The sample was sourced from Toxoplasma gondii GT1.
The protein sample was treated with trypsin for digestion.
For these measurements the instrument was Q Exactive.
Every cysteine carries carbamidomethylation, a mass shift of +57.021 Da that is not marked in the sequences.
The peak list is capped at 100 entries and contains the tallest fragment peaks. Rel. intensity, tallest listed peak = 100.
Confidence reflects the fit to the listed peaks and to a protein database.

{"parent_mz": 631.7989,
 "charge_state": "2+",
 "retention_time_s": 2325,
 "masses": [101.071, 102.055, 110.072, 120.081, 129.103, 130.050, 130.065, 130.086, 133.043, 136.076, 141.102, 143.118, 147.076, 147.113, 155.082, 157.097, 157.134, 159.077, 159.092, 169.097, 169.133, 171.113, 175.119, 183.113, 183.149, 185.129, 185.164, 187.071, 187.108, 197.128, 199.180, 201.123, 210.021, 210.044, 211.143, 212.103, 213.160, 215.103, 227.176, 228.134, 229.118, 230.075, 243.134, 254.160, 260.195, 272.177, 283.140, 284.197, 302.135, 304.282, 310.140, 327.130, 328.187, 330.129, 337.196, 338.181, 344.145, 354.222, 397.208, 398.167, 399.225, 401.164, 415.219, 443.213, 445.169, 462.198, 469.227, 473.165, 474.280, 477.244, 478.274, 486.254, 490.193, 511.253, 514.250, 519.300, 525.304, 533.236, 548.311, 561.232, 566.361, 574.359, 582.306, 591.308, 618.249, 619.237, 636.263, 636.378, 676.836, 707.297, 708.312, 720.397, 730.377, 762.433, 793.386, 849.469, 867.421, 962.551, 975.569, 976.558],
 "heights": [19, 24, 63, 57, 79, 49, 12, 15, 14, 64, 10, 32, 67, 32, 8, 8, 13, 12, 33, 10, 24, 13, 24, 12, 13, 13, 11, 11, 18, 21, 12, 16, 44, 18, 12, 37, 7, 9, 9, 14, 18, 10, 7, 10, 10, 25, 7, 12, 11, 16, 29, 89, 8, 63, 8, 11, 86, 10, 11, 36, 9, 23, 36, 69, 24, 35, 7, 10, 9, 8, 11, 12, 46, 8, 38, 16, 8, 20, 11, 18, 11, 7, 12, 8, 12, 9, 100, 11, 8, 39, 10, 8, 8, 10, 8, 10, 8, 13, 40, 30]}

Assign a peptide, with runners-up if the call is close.
IDDVIAPNDYQ (99%)

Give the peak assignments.
101.071: imm(Q), 130.050: y1-NH3+, 136.076: imm(Y), 147.076: y1+, 201.123: a2+, 229.118: b2+, 283.140: int. APN, 284.197: int. VIA, 310.140: y2+, 327.130: int. PND, 328.187: int. DVI, 330.129: int. DDV, 344.145: b3+, 398.167: int. APND, 399.225: int. DVIA, 415.219: a4+, 443.213: b4+, 490.193: int. PNDY, 618.249: y5-H2O+, 619.237: y5-NH3+, 636.263: y5+, 707.297: y6+
Looks chimeric with: WIISSTQSLVK/2 at m/z 631.36, with 147.113: y1+, 574.359: y5+, 762.433: y7+, 849.469: y8+, 962.551: y9+